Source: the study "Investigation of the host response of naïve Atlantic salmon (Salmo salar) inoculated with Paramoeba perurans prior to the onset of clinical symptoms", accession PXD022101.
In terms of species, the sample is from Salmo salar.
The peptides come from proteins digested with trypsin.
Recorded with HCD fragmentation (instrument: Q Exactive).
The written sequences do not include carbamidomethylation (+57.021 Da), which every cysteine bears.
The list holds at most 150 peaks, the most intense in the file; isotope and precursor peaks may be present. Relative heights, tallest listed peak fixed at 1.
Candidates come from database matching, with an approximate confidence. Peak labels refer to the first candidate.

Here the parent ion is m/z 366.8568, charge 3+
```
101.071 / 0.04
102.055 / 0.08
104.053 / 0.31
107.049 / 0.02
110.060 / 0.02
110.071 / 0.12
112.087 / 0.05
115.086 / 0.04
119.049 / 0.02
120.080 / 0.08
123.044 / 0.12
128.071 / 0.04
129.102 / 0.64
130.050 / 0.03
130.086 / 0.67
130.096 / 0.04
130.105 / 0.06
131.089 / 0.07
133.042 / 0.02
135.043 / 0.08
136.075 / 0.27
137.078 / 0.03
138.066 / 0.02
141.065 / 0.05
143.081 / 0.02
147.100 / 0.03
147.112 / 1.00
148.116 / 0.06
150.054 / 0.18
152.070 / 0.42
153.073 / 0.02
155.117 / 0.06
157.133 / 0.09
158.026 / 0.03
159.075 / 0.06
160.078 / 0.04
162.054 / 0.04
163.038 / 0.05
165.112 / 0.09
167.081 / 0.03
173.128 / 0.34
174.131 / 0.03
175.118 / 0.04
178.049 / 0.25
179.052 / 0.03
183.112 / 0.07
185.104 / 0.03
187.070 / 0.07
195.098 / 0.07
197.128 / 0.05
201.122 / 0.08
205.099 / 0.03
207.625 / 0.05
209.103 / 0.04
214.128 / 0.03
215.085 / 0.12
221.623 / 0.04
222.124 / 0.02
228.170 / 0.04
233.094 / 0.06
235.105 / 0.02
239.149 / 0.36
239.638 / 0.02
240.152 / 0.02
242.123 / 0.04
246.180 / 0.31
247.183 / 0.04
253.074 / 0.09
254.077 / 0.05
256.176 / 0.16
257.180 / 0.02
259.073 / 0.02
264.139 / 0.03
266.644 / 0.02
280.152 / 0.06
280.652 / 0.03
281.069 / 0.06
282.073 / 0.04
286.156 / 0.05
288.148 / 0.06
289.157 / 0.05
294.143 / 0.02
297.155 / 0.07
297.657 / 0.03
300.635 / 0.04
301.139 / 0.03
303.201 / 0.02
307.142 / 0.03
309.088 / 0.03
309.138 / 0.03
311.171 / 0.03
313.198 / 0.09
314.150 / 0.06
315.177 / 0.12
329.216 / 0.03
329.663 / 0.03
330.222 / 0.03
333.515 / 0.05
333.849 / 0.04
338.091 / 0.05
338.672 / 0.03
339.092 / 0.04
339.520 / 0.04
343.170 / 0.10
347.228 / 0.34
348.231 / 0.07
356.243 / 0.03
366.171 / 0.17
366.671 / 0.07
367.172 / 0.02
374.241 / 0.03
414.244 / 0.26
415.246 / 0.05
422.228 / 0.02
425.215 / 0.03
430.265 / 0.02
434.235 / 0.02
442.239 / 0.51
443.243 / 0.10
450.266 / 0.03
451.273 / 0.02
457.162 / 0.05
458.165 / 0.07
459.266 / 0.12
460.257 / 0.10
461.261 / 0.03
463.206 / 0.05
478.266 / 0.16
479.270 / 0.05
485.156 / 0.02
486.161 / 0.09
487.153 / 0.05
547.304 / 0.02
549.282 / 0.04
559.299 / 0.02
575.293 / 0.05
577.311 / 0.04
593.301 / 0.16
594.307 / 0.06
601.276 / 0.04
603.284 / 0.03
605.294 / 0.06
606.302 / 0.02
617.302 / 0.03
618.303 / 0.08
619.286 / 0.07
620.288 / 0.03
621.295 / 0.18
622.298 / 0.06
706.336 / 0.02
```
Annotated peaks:
147.112 y1 +K
246.180 y2 +V
347.228 y3 +T
256.176 b2 +VR
313.198 b3 +G
442.239 b4 +E
221.623 b4^2
129.102 y1-H2O
130.086 y1-NH3
228.170 y2-H2O
329.216 y3-H2O
165.112 y3-H2O^2
430.265 y4-CH4SO
239.149 b2-NH3
120.080 b2-NH3^2
425.215 b4-NH3
414.244 a4
343.170 internal RGE
102.055 Imm-E
104.053 Imm-M
112.087 Imm-R-NH3
136.075 Imm-Y
131.089 y1-NH3 isotope
137.078 Imm-Y isotope
148.116 y1 isotope
222.124 b4^2 isotope
240.152 b2-NH3 isotope
247.183 y2 isotope
257.180 b2 isotope
348.231 y3 isotope
415.246 a4 isotope
443.243 b4 isotope
Sequence: VRGEYM[+15.9949]TVK
Probability correct: 0.99
Molecular formula: C47H79N13O15S | Precursor mass error: -4.9 ppm | Bonds covered: 6 of 8 | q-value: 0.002 | Precursor neutral mass: 1097.549 Da | Order taken from the database: V1-R2, Y5-M6